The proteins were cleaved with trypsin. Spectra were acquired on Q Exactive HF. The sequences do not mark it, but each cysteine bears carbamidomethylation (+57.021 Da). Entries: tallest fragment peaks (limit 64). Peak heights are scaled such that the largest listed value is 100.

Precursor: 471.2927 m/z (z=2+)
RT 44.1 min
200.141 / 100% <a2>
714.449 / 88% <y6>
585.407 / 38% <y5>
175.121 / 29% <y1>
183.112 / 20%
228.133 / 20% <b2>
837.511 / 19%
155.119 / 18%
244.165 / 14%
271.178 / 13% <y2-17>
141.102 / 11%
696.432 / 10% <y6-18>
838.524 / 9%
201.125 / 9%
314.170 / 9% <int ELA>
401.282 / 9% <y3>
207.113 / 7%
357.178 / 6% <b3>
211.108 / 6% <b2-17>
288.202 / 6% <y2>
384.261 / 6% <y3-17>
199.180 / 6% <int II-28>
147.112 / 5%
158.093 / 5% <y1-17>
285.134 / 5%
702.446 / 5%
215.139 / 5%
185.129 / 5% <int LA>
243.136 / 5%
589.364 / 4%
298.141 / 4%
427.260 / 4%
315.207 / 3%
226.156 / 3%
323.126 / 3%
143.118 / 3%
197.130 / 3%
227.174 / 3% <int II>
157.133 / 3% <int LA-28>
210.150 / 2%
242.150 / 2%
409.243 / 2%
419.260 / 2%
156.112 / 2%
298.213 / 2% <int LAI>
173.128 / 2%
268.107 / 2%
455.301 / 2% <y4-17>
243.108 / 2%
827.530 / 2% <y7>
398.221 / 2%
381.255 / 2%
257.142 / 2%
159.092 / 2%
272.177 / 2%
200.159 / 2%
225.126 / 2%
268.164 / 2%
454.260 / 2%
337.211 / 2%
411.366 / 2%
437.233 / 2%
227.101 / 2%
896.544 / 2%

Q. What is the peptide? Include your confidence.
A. NIELAIIR
Estimated probability: 99%

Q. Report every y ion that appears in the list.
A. y1, y2, y3, y5, y6 and y7.

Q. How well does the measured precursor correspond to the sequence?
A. m/z (calc) = 471.2926; error = +0.3 ppm.

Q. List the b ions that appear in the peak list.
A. b2 and b3.

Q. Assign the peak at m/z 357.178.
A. Peak m/z 357.178 -> b3: the first 3 residues (NIE), charge 1+.